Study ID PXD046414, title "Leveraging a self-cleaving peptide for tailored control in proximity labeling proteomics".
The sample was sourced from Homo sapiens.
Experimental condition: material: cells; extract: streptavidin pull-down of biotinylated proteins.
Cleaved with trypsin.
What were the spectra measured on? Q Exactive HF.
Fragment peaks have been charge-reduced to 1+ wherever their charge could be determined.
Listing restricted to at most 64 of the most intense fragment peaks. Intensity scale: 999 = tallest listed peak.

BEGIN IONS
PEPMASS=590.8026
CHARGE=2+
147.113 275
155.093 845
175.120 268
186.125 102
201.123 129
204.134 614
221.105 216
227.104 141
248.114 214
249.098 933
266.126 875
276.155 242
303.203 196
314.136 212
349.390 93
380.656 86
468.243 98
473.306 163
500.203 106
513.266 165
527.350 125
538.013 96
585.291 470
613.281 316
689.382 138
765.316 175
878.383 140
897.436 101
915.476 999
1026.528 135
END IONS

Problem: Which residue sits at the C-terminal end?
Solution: K, that is, lysine.

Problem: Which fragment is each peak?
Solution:
- y1 +K, 147.113
- y2 +G, 204.134
- y3 +V, 303.203
- y5 +GL, 473.306
- y7 +SE, 689.382
- y9 +PE, 915.476
- b2 +HQ, 266.126
- b7, 765.316
- y2-H2O, 186.125
- y10-H2O 2+, 513.266
- b2-H2O, 248.114
- b2-NH3, 249.098
- internal-PE, 227.104
- internal-PES, 314.136
- internal-PESEGL, 613.281

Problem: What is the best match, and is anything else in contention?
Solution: HQPESEGLVGK 99%

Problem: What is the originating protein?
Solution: Probable JmjC domain-containing histone demethylation protein 2C (JMJD1C, Q15652), residues 1152 to 1162.

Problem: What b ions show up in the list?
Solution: b2 and b7.

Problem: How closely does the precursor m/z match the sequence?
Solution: The theoretical value, m/z 590.8015, yields a relative error of +1.9 ppm.

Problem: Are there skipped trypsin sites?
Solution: None.